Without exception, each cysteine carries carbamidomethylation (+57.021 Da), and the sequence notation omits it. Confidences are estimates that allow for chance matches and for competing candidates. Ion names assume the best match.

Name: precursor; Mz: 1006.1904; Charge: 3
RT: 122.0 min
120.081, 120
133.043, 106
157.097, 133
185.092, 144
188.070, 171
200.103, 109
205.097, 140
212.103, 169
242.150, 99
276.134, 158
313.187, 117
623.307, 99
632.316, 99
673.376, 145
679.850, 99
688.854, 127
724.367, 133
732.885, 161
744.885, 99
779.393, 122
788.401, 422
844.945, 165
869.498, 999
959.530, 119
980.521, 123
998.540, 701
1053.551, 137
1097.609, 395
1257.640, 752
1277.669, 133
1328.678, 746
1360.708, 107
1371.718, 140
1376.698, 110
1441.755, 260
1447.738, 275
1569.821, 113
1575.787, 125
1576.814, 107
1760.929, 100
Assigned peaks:
- 205.097: y1
- 276.134: y2
- 673.376: y5
- 869.498: y7
- 998.540: y8
- 1097.609: y9
- 1257.640: y10
- 1328.678: y11
- 1441.755: y12
- 1569.821: y13
- 185.092: b2
- 959.530: b9
- 632.316: b12 2+
- 1376.698: b13
- 688.854: b13 2+
- 1447.738: b14
- 724.367: b14 2+
- 1575.787: b15
- 788.401: b15 2+
- 844.945: b16 2+
- 623.307: b12-H2O 2+
- 679.850: b13-H2O 2+
- 779.393: b15-H2O 2+
- 157.097: a2
- 200.103: internal AQ
- 212.103: internal PN
- 242.150: internal QL
- 313.187: internal LAQ
- 133.043: imm. C(cam)
Sequence: SPNPSLLHLCGSLAQLACVEPVRLQAW
ID confidence: 99%
Alternative assignments: none close
Modifications: only the fixed ones
Formula: C133H214N38O38S2
Bond coverage: 14 of 26
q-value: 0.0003
Neutral mass: 3015.549 Da
Specificity: one end was not made by the enzyme

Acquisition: Enzyme used for proteolysis: trypsin. Instrument and fragmentation method: Orbitrap Exploris 480, HCD.